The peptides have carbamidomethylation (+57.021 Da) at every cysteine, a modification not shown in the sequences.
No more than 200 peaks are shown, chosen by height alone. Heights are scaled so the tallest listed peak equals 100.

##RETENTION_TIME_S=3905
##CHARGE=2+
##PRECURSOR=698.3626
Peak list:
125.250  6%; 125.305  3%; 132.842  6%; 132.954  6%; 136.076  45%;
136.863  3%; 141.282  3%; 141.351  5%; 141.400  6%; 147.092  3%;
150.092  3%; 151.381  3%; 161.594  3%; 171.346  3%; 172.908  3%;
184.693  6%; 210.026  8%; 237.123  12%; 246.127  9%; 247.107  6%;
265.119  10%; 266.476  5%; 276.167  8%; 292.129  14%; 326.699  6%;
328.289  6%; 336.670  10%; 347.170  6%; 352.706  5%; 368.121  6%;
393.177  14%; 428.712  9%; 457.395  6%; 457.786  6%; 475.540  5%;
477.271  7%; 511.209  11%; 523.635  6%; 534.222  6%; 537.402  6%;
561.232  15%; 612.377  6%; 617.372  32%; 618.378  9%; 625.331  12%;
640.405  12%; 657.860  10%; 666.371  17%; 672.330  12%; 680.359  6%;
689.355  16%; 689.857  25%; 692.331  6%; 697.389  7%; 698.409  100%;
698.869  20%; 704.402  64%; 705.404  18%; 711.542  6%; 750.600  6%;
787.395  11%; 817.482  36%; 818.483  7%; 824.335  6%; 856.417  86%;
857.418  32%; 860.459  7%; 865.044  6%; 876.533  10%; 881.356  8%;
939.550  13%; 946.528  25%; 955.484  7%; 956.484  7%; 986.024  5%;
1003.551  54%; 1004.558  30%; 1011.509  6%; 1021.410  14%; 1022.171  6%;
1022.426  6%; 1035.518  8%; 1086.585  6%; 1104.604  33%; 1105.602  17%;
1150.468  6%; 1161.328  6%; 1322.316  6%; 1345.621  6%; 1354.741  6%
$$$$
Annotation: 617.372 is y5; 704.402 is y6 +S; 352.706 is y6²⁺; 817.482 is y7 +I; 946.528 is y8 +E; 1003.551 is y9 +G; 1104.604 is y10 +T; 292.129 is b3 +GAY; 393.177 is b4 +T; 692.331 is b7 +GEI; 640.405 is y6-CH4SO; 939.550 is y9-CH4SO; 1086.585 is y10-H2O; 625.331 is y11-H2O²⁺; 561.232 is b6-H2O; 689.355 is parent-H2O²⁺; 689.857 is parent-NH3²⁺; 237.123 is internal YT-CO; 247.107 is internal YT-H2O; 265.119 is internal YT; 136.076 is Imm-Y; 618.378 is y5 iso1; 705.404 is y6 iso1; 818.483 is y7 iso1; 1004.558 is y9 iso1; 1105.602 is y10 iso1
Best match: GAYTGEISPLM[Oxidation]LK
Confidence: very strong
Alternative assignments: none in contention
Calculated monoisotopic mass: 1394.7116 Da
Error: -0.6 ppm
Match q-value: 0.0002
Species: Dehalococcoides mccartyi
Precursor neutral mass: 1394.711 Da
Order taken from the database: G1-Y3, P9-K13
Another precursor seems to contribute: IM[Oxidation]M[Oxidation]ETWGASVVPSPSPDTR (3+, m/z 698.33): 276.167 is y2; 672.330 is y6; 824.335 is b6; 856.417 is y8; 881.356 is b7; 955.484 is y9

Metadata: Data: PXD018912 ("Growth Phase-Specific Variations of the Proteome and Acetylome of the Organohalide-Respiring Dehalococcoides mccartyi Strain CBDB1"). Derived from Dehalococcoides mccartyi CBDB1. Conditions of this sample: strain: CBDB1; material: cells; medium: carbonate-buffered synthetic medium with acetate, hydrogen and 1,2,3-trichlorobenzene. Protein digestion was performed with trypsin.